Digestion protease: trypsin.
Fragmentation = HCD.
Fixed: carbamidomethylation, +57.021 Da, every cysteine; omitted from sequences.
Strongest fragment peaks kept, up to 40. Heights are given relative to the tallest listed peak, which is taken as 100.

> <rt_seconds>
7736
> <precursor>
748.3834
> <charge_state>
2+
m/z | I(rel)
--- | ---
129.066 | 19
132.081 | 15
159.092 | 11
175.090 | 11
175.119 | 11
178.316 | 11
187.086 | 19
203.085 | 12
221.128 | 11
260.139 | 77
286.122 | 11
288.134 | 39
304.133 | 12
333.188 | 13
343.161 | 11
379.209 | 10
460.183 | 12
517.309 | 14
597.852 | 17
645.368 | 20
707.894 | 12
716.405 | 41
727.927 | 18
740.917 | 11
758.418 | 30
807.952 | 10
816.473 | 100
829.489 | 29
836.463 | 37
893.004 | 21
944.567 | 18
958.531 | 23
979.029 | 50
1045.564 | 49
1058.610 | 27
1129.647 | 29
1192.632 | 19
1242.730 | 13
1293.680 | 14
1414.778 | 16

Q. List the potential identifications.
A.
- AMTFSELAQALSAR	99%

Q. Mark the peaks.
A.
175.119 y1
333.188 y3
517.309 y5
645.368 y6
716.405 y7
829.489 y8
958.531 y9
1045.564 y10
1192.632 y11
1293.680 y12
203.085 b2
304.133 b3
286.122 b3-H2O
175.090 a2
Further peaks fit a co-eluting peptide: TWGDLGVTGDLANKPVQLFGR (3+, m/z 748.73): b2 288.134, y3 379.209, b4 460.183, y7 816.473, y8 944.567, y9 1058.610, y10 1129.647, y11 1242.730, y13 1414.778